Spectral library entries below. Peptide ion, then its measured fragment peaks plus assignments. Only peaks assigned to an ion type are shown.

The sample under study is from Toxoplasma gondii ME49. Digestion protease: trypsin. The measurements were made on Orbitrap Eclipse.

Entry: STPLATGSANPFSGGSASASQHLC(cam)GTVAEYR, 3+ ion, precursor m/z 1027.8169
136.075 (29) Imm-Y
175.119 (30) y1
183.149 (92) int(PL-CO)
211.144 (95) int(PL)
268.130 (32) b3-H2O
282.182 (62) int(PLA)
338.183 (67) y2
538.264 (37) y4
637.333 (22) y5
795.402 (40) y7
955.433 (100) y8
969.451 (26) y19++
969.947 (55) y19++ M+1
1068.515 (71) y9
1083.001 (29) y21-NH3++
1091.505 (70) y21++
1205.579 (64) y10
1333.623 (29) y11
1420.667 (40) y12
1421.670 (41) y12 M+1
1491.698 (21) y13
1492.697 (34) y13 M+1
1578.752 (43) y14
1579.759 (51) y14 M+1
1649.774 (21) y15
1850.839 (19) y18
1851.849 (24) y18 M+1
Match probability: 0.99